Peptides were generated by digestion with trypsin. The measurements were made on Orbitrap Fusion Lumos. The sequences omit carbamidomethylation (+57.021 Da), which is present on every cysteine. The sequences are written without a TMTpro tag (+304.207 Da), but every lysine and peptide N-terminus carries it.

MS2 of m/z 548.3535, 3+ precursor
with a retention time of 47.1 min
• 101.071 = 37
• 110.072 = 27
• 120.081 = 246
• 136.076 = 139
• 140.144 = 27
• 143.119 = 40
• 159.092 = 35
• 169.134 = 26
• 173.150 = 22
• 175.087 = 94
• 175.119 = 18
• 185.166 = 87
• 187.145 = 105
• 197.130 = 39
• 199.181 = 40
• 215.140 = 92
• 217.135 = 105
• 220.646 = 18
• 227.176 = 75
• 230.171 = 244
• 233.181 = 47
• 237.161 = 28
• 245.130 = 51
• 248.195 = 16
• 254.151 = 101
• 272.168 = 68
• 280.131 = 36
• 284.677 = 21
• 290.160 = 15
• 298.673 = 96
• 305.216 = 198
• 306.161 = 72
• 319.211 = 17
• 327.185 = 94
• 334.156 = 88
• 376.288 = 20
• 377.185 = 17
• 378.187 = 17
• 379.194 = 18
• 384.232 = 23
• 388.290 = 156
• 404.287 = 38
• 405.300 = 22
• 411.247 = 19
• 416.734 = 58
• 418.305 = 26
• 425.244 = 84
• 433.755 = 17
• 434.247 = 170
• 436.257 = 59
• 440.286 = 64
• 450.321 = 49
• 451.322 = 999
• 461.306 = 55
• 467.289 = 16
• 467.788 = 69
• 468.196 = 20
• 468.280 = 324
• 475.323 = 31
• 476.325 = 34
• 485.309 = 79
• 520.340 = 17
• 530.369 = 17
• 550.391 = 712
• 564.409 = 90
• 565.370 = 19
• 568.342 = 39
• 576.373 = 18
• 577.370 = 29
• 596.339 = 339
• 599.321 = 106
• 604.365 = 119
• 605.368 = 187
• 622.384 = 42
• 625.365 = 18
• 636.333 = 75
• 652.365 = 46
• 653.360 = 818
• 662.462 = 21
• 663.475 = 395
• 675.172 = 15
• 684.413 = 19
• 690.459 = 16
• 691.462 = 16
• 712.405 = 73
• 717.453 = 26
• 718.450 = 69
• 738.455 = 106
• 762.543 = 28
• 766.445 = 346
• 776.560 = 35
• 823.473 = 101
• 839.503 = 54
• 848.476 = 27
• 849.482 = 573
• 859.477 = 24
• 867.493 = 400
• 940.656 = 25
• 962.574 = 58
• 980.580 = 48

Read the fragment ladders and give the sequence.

The precursor sits at m/z 548.3535 with charge 3+, so the neutral mass is 1642.039 Da.

From the C-terminus, the y series, with water plus one proton (19.018) as its origin:
y1 451.322: +432.304 = K(+304.21)
y2 550.391: +99.069 = V
y3 663.475: +113.084 = L/I
y4 776.560: +113.085 = L/I
Last y ion to MH+: 866.49 = an unread stretch

The b series goes from the N-terminus, and its starting value is a proton (1.007):
b1 468.280: +467.273 = Y with the terminal +304.21
b2 596.339: +128.059 = Q
b3 653.360: +57.021 = G
b4 766.445: +113.085 = L/I
b5 867.493: +101.048 = T
b6 980.580: +113.087 = L/I
Step from the last b ion to MH+ less water: 644.46 = an unread stretch

Answer: the peptide is YQGLTILVK, with calculated mass 1642.031 Da. The steps do not tell L from I, so the letters chosen there are not shown by the ladders.

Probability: 99%
Explained peaks:
ion	m/z
Imm-Q	101.071
Imm-Y	136.076
int(LT-CO)	187.145
int(LT-H2O)	197.130
int(IL-CO)	199.181
int(LT)	215.140
int(IL)	227.176
whole tag	305.216
a1	440.286
y1	451.322
b1	468.280
y2	550.391
a2	568.342
b2	596.339
a3	625.365
b3-NH3	636.333
b3	653.360
y3	663.475
a4	738.455
b4	766.445
y4	776.560
a5	839.503
b5-H2O	849.482
b5	867.493
b6-H2O	962.574
b6	980.580